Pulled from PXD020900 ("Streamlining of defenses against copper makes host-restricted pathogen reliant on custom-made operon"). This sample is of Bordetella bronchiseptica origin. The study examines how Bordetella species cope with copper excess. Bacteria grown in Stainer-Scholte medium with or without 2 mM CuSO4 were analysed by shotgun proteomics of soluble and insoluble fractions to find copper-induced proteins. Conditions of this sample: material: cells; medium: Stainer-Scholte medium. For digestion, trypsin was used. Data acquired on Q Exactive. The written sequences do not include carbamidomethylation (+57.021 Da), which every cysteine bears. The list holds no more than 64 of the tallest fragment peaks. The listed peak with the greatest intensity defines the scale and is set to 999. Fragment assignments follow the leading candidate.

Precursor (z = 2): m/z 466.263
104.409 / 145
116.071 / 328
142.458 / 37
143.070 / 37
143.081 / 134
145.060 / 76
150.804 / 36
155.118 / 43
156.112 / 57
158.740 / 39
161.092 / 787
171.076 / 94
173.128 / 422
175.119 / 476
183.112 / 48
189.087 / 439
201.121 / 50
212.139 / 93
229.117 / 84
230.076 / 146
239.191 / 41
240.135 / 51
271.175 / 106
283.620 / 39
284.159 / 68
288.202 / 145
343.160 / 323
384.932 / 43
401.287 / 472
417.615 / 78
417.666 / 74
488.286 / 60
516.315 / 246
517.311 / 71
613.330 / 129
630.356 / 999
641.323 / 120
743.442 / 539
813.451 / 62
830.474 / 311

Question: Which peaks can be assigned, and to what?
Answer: a2 at 161.092, b2-H2O at 171.076, SI-CO internal at 173.128, y1 at 175.119, SI-H2O internal at 183.112, b2 at 189.087, SI internal at 201.121, DL internal at 229.117, ND internal at 230.076, y2-NH3 at 271.175, b3-H2O at 284.159, y2 at 288.202, IND internal at 343.160, y3 at 401.287, y4 at 516.315, y5-NH3 at 613.330, y5 at 630.356, y6 at 743.442, y7-NH3 at 813.451, y7 at 830.474

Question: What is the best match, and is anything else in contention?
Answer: TSINDLLR (99%)

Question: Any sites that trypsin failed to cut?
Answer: Count: 0.

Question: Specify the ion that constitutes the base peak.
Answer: At m/z 630.356: y5, corresponding to the last 5 residues (NDLLR), charge 1+.

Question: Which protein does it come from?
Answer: 2,3,4,5-tetrahydropyridine-2,6-dicarboxylate N-succinyltransferase (dapD, P0A4U9), residues 265 to 272.

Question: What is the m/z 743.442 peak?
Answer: That peak, m/z 743.442, is y6: the last 6 residues (INDLLR), charge 1+.